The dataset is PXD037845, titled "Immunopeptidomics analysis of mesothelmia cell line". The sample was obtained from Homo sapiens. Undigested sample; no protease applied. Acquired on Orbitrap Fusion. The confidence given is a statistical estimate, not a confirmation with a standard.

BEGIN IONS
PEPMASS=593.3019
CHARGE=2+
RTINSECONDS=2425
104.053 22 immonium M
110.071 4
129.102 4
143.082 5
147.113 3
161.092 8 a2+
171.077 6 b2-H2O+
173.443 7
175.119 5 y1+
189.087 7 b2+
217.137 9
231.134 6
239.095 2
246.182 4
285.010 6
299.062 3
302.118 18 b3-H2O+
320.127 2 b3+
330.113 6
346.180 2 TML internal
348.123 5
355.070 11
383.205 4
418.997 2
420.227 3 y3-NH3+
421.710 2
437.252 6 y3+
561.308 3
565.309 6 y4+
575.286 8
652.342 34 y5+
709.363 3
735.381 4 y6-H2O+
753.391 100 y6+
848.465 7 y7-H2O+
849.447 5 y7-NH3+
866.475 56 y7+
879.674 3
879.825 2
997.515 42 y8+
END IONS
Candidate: STMLTSQYVR (secure, 99%)
Theoretical neutral mass: 1184.5860 Da | Precursor error: +2.8 ppm | Explained intensity: 77% | Bonds covered: 7 of 9 | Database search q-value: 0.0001 | Protein match: Vesicular integral-membrane protein VIP36 (LMAN2, Q12907) | Residues: 80-89 | Measured neutral mass: 1184.589 Da | Order not shown by the fragments: S1-T2, Y8-V9